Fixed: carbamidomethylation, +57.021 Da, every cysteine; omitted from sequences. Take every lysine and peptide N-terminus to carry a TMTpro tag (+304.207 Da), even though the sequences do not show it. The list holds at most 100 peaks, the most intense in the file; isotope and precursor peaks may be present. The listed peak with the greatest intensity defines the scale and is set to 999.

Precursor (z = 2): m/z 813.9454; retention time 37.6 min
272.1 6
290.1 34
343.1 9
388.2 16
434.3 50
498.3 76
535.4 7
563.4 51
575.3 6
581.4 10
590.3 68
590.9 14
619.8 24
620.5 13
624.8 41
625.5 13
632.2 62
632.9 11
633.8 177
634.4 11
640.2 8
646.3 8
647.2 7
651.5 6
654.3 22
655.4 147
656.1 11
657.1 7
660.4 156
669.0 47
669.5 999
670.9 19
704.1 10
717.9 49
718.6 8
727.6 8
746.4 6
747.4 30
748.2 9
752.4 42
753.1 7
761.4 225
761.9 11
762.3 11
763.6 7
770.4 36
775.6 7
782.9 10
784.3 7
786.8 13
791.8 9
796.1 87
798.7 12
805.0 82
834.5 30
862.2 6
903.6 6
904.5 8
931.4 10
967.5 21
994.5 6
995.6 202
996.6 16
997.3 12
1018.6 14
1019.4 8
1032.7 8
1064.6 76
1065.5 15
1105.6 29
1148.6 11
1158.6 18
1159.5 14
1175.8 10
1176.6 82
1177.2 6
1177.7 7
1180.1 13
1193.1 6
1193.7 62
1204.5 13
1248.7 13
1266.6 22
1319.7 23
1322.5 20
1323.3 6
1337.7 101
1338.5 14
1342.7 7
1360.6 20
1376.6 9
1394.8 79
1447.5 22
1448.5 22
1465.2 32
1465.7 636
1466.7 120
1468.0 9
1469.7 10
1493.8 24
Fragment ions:
m/z 290.1: y3 +PSS
m/z 632.2: y7
m/z 1193.7: y9 +EK
m/z 434.3: b1 +E
m/z 563.4: b2 +E
m/z 995.6: b3 +K
m/z 590.3: b5^2 +PS
m/z 1266.6: b6 +S
m/z 633.8: b6^2
m/z 1337.7: b7 +A
m/z 669.5: b7^2
m/z 717.9: b8^2 +P
m/z 761.4: b9^2 +S
m/z 1176.6: y9-NH3
m/z 1319.7: b7-H2O
m/z 660.4: b7-H2O^2
m/z 967.5: a3
m/z 1493.8: a9
m/z 805.0: p-H2O^2
m/z 996.6: b3 isotope
m/z 1338.5: b7 isotope
Rank 1: EEKPSSAPSS, confident
Modifications: only the fixed ones
Intensity explained: 53%
Backbone bonds with an ion: 8 of 9
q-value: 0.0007

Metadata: This sample is of Mus musculus origin. Sample details: material: retina; mixed conditions: nine mouse strains at 4, 12 and 18 months, both sexes, plus pooled carrier channel. Enzymatic digestion was performed using trypsin. Fragmentation was carried out by CID, with Orbitrap Eclipse as the instrument. Fragments were measured at unit resolution, so match them within 0.5 m/z.